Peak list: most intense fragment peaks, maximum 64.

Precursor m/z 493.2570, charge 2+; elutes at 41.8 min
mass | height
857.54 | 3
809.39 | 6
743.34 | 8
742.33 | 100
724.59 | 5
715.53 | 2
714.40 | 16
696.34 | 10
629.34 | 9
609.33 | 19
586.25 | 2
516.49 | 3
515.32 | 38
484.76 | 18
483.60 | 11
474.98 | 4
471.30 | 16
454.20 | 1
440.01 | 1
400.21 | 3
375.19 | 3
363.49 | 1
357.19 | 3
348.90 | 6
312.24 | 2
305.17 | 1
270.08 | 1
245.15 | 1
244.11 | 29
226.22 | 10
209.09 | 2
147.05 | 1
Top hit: RNEN[Deamidated]NIPK (98%)
Elemental formula: C40H68N14O15; Monoisotopic mass: 984.4989 Da; Matched intensity: 72%; Backbone bonds with an ion: 4 of 7; Protein: Uncharacterized protein (TNCV_844411, A0A8X7BLG6); Protein positions: 617-624; Neutral mass: 984.499 Da; Stretches of unproven order: R1-E3, P7-K8
Assigned peaks:
b6	742.33
b4	515.32
y2	244.11
a6	714.40
y4	471.30
y2-H2O	226.22
b5	629.34
b6 13C	743.34
b6-H2O	724.59
b3	400.21
y3	357.19
b4 13C	516.49

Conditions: Sample organism: Trichonephila clavipes. Sample details: material: dragline silk. Proteolytic enzyme: trypsin. Instrument used: LTQ Orbitrap. Fragments were measured at unit resolution, so match them within 0.5 m/z.